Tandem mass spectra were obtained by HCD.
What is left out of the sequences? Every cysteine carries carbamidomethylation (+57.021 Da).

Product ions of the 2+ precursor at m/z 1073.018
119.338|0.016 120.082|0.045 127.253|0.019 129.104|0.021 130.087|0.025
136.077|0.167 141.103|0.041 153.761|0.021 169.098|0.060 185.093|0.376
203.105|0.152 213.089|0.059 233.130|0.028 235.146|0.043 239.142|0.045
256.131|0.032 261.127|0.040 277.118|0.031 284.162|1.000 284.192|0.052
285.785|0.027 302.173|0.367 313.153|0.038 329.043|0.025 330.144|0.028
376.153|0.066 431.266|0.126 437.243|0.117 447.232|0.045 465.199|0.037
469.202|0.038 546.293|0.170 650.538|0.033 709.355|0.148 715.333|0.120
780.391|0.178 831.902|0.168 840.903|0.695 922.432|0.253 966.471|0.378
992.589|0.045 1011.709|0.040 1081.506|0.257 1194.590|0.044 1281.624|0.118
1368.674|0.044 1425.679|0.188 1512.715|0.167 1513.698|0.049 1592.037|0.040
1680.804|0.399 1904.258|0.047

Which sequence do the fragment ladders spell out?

The precursor's neutral mass is 2144.021 Da, given m/z 1073.018 and charge 2+.

Series: y; read from: C-terminus; start: water plus a proton (19.018):
y(n) 431.266: +412.248 = a gap, not read here
y(n) 546.293: +115.027 = D
y(n) 709.355: +163.062 = Y
y(n) 780.391: +71.036 = A
y(n) 966.471: +186.080 = W
y(n) 1081.506: +115.035 = D
y(n) 1194.590: +113.084 = L/I
y(n) 1281.624: +87.034 = S
y(n) 1425.679: +144.055 = a gap consistent with G + S
y(n) 1512.715: +87.036 = S
y(n) 1680.804: +168.089 = a gap consistent with A + P
Delta mass, final y ion to intact peptide (MH+): 464.22 = a gap, not read here

Beginning at a proton (1.007), read the b ions from the N-terminus:
b2 203.105: +202.098 = possibly T + T
b3 302.173: +99.068 = V

Between the cleavages of b 302.173 and y 1680.804, by the precursor mass: 163.06 = Y

Partial sequence: <202.098>VY<168.089>S<144.055>SLDWAYD<412.248>. Each L may be isoleucine.

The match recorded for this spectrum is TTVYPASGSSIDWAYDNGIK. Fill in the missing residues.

TT accounts for the 202.098 gap (calc. 202.095).
PA accounts for the 168.089 gap (calc. 168.090).
GS accounts for the 144.055 gap (calc. 144.053).
NGIK accounts for the 412.248 gap (calc. 412.243).
Peptide mass: 2144.006 Da (calculated).

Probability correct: 0.99
Annotated peaks:
284.162: b3-H2O
840.903: y16^2
1680.804: y16
966.471: y8
185.093: b2-H2O
302.173: b3
1081.506: y9
922.432: y17^2
1425.679: y13
780.391: y7
546.293: y5
831.902: y16-H2O^2
136.077: imm. Y
1512.715: y14
203.105: b2
709.355: y6
431.266: y4
1281.624: y11
169.098: int(PA)
447.232: b4-H2O
1194.590: y10
141.103: int(PA-CO)
261.127: int(YP)
313.153: int(PASG)
256.131: int(PAS)
233.130: int(YP-CO)
130.087: y1-NH3
129.104: y1-H2O